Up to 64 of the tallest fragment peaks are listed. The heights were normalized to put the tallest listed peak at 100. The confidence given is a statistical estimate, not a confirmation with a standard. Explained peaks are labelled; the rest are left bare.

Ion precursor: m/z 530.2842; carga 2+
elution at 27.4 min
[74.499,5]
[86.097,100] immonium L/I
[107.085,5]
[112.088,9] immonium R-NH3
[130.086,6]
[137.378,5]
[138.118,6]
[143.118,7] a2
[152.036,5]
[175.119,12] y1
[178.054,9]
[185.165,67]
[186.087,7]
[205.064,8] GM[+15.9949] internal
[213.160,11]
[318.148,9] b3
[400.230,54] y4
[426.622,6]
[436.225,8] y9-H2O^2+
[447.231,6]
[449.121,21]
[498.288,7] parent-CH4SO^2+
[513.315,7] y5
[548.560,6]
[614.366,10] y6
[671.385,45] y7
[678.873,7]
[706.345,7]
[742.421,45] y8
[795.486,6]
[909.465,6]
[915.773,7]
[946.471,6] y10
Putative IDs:
#1 LGM[+15.9949]AGTIPGAR (prob. 0.99)
Intensity explained: 62% | Cleavages seen: 7 of 10 | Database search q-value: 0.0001 | Taxon: Synechocystis sp. | Measured neutral mass: 1058.554 Da | Residues whose order the peaks leave open: G2-M3, P8-A10

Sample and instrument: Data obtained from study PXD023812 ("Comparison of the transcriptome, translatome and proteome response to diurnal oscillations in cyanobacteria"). Sample from Synechocystis sp. PCC 6803 substr. GT-I. Conditions of this sample: strain: PCC 6803 substrain GT-I; material: cells; medium: BG-11; setting: turbidostat photobioreactor, artificial day-night light regime, 7% CO2. The peptides result from digestion with trypsin. Which instrument and fragmentation? Q Exactive HF and HCD.